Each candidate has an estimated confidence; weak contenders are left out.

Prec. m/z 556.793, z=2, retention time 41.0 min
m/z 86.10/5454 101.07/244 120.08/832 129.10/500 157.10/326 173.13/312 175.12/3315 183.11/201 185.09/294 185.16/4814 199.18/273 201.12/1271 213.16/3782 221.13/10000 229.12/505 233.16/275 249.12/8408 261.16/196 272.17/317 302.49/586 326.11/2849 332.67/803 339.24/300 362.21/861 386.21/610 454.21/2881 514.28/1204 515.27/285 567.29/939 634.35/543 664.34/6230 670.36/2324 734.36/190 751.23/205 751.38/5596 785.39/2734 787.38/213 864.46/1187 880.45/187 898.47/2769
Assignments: 175.12 = y1 | 326.11 = y2 | 454.21 = y3 | 567.29 = y4 | 664.34 = y5 | 332.67 = y5(2+) | 751.38 = y6 | 864.46 = y7 | 249.12 = b2 | 362.21 = b3 | 221.13 = a2 | 157.10 = int(SP-CO) | 173.13 = int(IS-CO) | 183.11 = int(IS-H2O) | 185.09 = int(SP) | 201.12 = int(IS) | 233.16 = int(FI-CO) | 261.16 = int(FI) | 339.24 = int(PIK) | 86.10 = Imm-L/I | 120.08 = Imm-F
Possible identities:
#1 TFISPIKC(triox)R, 90%
Modified residues: trioxidation on C8
Calculated mass: 1111.5696 Da
Explained intensity: 70%
Bonds covered: 7 of 8
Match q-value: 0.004
Protein's organism: Homo sapiens
Neutral mass: 1111.571 Da
Residues the ladder does not order: T1-F2

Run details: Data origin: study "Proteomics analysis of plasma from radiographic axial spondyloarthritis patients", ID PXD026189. Taxon: Homo sapiens. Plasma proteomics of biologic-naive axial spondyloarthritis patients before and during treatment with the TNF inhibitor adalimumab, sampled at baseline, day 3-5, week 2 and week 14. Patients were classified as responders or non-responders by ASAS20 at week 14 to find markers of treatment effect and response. Experimental condition: material: depleted plasma; time: baseline; treatment: none (pre-treatment); clinical group: axial spondyloarthritis, responder. The sample was digested using trypsin. Instrument: Q Exactive HF.